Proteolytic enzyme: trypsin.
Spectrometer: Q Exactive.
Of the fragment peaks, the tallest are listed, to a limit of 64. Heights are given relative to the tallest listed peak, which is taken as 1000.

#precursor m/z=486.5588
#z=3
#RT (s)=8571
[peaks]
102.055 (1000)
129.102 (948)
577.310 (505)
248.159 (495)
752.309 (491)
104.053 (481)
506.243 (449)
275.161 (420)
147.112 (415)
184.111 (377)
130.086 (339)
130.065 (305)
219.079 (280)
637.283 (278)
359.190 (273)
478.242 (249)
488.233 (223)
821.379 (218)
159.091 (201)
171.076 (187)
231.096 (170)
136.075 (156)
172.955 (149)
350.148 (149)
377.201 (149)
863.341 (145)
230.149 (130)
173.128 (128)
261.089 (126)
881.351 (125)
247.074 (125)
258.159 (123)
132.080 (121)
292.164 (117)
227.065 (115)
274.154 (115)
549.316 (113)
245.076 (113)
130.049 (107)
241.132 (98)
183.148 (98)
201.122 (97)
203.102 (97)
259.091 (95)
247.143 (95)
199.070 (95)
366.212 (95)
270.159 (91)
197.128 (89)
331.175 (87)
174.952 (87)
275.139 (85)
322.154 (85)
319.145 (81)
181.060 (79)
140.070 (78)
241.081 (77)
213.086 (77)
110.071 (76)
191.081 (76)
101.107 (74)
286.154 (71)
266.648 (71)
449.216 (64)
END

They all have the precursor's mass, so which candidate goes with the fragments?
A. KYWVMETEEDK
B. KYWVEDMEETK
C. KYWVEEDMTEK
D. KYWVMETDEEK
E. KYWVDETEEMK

Answer B: KYWVEDMEETK. Matched fragment ions of the b and y series: 5 for A, 12 for B, 7 for C, 6 for D and 8 for E.

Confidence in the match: 99%
Marked peaks: imm. E at 102.055, y1-H2O at 129.102, b4 at 577.310, y2 at 248.159, y6 at 752.309, imm. M at 104.053, y4 at 506.243, y1 at 147.112, y1-NH3 at 130.086, int. DM-CO at 219.079, y5 at 637.283, y3-H2O at 359.190, b3 at 478.242, y4-H2O at 488.233, b6 at 821.379, imm. W at 159.091, int. ET at 231.096, imm. Y at 136.075, int. YW at 350.148, y3 at 377.201, y7-H2O at 863.341, y2-H2O at 230.149, int. ME at 261.089, y7 at 881.351, int. DM at 247.074, int. WV-CO at 258.159, b2 at 292.164, int. ED-H2O at 227.065, b2-H2O at 274.154, a4 at 549.316, int. ED at 245.076, int. ET-CO at 203.102, int. EE at 259.091, b2-NH3 at 275.139, int. YW-CO at 322.154, y5++ at 319.145, int. EE-H2O at 241.081, int. ET-H2O at 213.086, a1 at 101.107, int. WV at 286.154, int. YWV at 449.216